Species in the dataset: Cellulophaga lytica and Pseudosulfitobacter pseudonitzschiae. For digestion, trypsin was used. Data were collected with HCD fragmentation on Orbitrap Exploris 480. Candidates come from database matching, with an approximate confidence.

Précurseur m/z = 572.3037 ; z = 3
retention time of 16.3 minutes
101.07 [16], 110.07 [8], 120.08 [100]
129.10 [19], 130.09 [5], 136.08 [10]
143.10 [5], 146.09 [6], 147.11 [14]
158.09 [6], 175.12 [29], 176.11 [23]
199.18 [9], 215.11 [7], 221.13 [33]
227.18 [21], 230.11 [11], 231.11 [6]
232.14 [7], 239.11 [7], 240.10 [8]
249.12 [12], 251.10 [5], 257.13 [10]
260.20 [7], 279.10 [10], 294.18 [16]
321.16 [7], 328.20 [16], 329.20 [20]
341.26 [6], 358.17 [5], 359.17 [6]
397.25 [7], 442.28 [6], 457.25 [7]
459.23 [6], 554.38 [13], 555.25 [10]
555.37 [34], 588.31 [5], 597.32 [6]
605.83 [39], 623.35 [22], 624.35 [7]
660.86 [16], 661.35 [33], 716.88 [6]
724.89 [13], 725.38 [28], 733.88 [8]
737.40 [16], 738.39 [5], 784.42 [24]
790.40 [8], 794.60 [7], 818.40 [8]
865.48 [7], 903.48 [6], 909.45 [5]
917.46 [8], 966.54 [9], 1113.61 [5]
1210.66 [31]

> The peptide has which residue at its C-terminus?
K, that is, lysine.

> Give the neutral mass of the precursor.
Neutral mass = 3 × (m/z − 1.00728) = 1713.889 Da.

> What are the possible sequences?
FTQQPFTKNPEHLK (confidence 0.99)

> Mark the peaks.
y1 +K 147.11, y2 +L 260.20, y3 +H 397.25, y5 +PE 623.35, y6 +N 737.40, y7 +K 865.48, y8 +T 966.54, y9 +F 1113.61, y10 +P 1210.66, y10²⁺ 605.83, y12²⁺ +QQ 733.88, y13²⁺ +T 784.42, b2 +FT 249.12, y1-H2O 129.10, y1-NH3 130.09, y10-NH3²⁺ 597.32, y11-H2O²⁺ 660.86, y11-NH3²⁺ 661.35, y12-H2O²⁺ 724.89, y12-NH3²⁺ 725.38, b2-H2O 231.11, b3-H2O 359.17, a2 221.13, internal-TQ 230.11, internal-QQ 257.13, internal-TQQ 358.17, imm Q 101.07, imm H 110.07, imm F 120.08

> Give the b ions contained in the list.
b2.